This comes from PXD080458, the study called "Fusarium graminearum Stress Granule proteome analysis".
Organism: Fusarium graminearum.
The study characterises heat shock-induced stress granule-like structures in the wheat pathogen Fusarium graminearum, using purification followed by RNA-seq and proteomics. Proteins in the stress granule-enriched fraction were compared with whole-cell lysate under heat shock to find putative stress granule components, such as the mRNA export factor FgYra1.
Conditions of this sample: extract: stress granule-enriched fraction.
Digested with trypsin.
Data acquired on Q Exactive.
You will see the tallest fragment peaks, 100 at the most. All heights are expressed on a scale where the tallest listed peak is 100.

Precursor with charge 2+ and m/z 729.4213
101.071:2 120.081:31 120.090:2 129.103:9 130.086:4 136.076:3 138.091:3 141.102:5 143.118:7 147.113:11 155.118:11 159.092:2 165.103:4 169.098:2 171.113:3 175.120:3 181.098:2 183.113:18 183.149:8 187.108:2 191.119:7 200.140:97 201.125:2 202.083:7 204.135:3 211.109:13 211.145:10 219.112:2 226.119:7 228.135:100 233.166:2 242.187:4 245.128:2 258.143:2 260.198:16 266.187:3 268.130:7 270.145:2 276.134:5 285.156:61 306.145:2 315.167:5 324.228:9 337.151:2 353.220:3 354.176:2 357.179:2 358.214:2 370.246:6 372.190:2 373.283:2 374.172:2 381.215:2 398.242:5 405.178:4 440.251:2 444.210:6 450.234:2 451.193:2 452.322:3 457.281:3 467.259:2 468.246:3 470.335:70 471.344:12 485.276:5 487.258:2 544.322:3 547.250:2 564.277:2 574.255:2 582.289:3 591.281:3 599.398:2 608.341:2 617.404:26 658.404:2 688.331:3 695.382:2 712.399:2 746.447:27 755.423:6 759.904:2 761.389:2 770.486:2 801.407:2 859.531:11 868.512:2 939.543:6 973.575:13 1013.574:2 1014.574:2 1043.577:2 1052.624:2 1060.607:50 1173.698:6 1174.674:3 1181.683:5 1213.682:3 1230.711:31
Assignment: NLGISNIEFPILK, 0.99
Modified residues: none
Mass error: -0.6 ppm
Explained intensity: 82%
Bond coverage: 11 of 12
Taxon: Gibberella zeae
Neutral mass: 1456.828 Da
What each peak is: 147.113 is y1 | 260.198 is y2 | 373.283 is y3 | 470.335 is y4 | 617.404 is y5 | 746.447 is y6 | 859.531 is y7 | 973.575 is y8 | 1060.607 is y9 | 1173.698 is y10 | 1230.711 is y11 | 228.135 is b2 | 285.156 is b3 | 398.242 is b4 | 485.276 is b5 | 712.399 is b7 | 129.103 is y1-H2O | 130.086 is y1-NH3 | 242.187 is y2-H2O | 452.322 is y4-H2O | 1043.577 is y9-NH3 | 1213.682 is y11-NH3 | 211.109 is b2-NH3 | 268.130 is b3-NH3 | 381.215 is b4-NH3 | 467.259 is b5-H2O | 468.246 is b5-NH3 | 582.289 is b6-NH3 | 200.140 is a2 | 370.246 is a4 | 457.281 is a5 | 143.118 is LG-CO internal | 171.113 is LG internal | 183.113 is IS-H2O internal | 183.149 is PI-CO internal | 201.125 is IS internal | 202.083 is SN internal | 211.145 is PI internal | 245.128 is FP internal | 258.143 is GIS internal | 315.167 is ISN internal | 324.228 is PIL internal | 357.179 is NIE internal | 358.214 is FPI internal | 372.190 is GISN internal | 374.172 is EFP internal | 444.210 is SNIE internal | 487.258 is IEFP internal | 120.081 is immonium F